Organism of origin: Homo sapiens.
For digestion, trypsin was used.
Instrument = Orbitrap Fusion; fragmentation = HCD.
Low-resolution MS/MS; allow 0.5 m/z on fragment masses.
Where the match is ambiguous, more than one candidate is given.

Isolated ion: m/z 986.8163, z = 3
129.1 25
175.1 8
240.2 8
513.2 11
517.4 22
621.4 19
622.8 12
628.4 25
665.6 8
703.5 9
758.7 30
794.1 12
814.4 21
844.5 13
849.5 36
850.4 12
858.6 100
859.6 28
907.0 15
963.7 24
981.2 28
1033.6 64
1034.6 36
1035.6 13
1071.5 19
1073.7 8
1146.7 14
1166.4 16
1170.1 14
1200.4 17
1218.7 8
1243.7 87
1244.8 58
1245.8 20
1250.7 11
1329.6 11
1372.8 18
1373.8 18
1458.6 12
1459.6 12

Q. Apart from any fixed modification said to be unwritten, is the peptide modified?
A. No reportable modification.

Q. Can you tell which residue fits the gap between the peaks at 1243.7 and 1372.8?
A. The peaks are 129.1 apart, matching glutamate (E) with residue mass 129.0.

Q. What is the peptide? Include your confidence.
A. GRGLEDGEAGEEEEKEPLPSLDVFLSR
Posterior probability: 99%

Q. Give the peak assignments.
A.
175.1,y1
513.2,b5
517.4,y9++
621.4,y5
628.4,b6
665.6,b13++
758.7,y20+++
794.1,b15++
814.4,b8
849.5,y7
850.4,y7 isotope
858.6,b16++
907.0,b17++
963.7,b18++
981.2,precursor-H2O+++
1033.6,y9
1034.6,y9 isotope
1071.5,b11
1146.7,y10
1166.4,y21++
1200.4,b12
1243.7,y11
1244.8,y11 isotope
1329.6,b13
1372.8,y12
1373.8,y12 isotope
1458.6,b14
1459.6,b14 isotope

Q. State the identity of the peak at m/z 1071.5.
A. What appears at m/z 1071.5 is b11, namely the first 11 residues (GRGLEDGEAGE), charge 1+.

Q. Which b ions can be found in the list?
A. b5, b6, b8, b11, b12, b13, b14, b15, b16, b17 and b18.